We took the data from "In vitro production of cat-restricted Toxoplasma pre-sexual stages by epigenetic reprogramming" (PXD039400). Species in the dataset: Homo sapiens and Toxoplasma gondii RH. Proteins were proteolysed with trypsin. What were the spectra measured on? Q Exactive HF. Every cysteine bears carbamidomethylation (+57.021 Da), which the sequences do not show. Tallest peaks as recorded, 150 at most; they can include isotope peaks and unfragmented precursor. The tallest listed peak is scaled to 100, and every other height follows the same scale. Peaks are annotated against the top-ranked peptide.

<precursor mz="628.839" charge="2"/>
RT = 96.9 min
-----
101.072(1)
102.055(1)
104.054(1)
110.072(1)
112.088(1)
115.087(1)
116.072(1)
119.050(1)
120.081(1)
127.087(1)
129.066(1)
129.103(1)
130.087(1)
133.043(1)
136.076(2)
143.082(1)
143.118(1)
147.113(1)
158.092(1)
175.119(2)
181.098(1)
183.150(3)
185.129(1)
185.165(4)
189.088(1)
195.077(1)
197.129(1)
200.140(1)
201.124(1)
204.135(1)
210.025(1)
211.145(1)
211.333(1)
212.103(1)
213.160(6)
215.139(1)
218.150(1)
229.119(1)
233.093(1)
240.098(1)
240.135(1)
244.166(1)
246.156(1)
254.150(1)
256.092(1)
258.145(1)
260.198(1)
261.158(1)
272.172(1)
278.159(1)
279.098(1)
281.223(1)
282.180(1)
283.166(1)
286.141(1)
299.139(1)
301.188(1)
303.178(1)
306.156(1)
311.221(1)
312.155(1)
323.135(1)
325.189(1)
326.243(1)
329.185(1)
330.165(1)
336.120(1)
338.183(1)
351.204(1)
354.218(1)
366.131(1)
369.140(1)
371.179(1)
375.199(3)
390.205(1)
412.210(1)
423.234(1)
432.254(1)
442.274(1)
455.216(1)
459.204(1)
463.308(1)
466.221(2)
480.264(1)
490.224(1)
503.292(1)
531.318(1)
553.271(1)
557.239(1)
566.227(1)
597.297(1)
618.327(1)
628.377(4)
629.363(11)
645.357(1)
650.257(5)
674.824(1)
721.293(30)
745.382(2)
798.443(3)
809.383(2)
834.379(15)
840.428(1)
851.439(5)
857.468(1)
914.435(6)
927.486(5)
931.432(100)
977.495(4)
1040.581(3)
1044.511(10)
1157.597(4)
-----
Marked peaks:
175.12	y1 +R
246.16	y2 +A
375.20	y3 +E
490.22	y4 +D
650.26	y5 +C
721.29	y6 +A
834.38	y7 +I
931.43	y8 +P
466.22	y8²⁺
1044.51	y9 +I
1157.60	y10 +L
213.16	b2 +VL
326.24	b3 +I
158.09	y1-NH3
185.17	a2
183.15	int IP-CO
185.13	int IA
211.15	int IP
282.18	int PIA
557.24	int PIACD
102.06	immonium E
112.09	immonium R-NH3
133.04	immonium C(cam)
Best candidate: VLIPIACDEAR
Chance of being right: 0.99
Alternatives: nothing close
Explained intensity: 71%; Bonds covered: 10 of 10; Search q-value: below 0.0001; Taxon: Toxoplasma gondii; Neutral mass: 1255.663 Da; Order taken from the database: none
Probable second peptide in the scan: TDLEELNLGPR (2+), giving y2 272.17, b3 330.17, y7 798.44, y8 927.49, y9 1040.58